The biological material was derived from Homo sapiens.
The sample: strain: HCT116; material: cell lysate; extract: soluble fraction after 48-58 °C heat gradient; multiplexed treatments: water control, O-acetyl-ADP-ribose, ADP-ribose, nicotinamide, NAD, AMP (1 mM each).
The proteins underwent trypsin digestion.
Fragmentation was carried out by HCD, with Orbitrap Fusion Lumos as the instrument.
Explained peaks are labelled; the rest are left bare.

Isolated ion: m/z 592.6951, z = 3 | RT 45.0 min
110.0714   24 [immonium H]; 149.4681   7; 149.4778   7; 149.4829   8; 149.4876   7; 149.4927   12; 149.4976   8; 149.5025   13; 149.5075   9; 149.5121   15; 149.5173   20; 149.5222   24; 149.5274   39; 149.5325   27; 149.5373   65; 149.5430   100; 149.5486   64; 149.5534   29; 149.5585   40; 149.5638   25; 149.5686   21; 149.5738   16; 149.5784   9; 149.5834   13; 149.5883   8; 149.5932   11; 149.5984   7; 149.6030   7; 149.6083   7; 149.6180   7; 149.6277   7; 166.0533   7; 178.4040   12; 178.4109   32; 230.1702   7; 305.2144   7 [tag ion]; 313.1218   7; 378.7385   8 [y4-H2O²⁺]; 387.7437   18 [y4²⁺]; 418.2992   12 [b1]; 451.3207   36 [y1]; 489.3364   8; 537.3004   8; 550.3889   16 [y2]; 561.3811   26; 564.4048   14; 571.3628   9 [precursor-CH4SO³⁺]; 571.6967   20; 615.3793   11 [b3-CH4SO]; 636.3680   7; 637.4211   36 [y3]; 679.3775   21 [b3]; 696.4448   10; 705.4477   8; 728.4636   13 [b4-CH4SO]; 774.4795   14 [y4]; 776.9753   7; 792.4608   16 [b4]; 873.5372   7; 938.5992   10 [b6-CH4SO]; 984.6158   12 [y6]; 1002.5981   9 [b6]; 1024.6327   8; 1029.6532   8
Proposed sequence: [TMTpro]-LM[Oxidation]NLPLHSVK[TMTpro] (0.99)
Error: +0.6 ppm
Intensity explained: 25%
Species: Homo sapiens
Observed mass: 1775.063 Da
Order taken from the database: M2-N3, P5-L6